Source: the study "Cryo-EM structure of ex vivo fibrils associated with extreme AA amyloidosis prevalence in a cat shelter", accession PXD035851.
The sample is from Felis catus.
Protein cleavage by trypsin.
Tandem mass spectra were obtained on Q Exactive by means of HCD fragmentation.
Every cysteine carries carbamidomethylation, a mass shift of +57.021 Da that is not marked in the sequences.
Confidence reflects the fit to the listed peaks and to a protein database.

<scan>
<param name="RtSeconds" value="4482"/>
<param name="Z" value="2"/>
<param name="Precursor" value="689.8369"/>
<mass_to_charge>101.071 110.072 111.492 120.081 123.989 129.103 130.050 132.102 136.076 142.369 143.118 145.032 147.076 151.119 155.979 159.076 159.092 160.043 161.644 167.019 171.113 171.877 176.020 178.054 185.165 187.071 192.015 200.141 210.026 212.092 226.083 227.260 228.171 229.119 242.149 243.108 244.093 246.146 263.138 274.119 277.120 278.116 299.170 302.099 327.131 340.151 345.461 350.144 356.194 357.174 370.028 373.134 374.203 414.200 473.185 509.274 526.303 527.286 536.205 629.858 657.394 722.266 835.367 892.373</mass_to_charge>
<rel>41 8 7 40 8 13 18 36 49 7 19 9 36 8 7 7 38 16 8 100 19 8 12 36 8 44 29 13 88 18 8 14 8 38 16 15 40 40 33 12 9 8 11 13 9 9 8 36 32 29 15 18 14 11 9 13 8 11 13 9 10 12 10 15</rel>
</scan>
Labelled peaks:
- 132.10: y1 +L
- 246.15: y2 +N
- 374.20: y3 +Q
- 657.39: y6 +LGL
- 187.07: b2 +AD
- 244.09: b3 +G
- 373.13: b4 +E
- 536.21: b5 +Y
- 722.27: b6 +W
- 835.37: b7 +L
- 892.37: b8 +G
- 229.12: y2-17
- 356.19: y3-18
- 357.17: y3-17
- 527.29: y5-17
- 226.08: b3-18
- 159.08: a2
- 299.17: int GLQ
- 302.10: int DGE
- 101.07: Q immonium
- 136.08: Y immonium
- 159.09: W immonium
Best match: ADGEYWLGLQNL
Probability correct: 99%
Modified residues: none | Formula: C63H91N15O20 | Error: +2.0 ppm | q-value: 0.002 | From protein: Fibrinogen C-terminal domain-containing protein (MFAP4, A0ABI8A1L0) | Position in protein: 106-117 | Cleavage: one end was not made by the enzyme | Order not fixed by the main ion series: A1-D2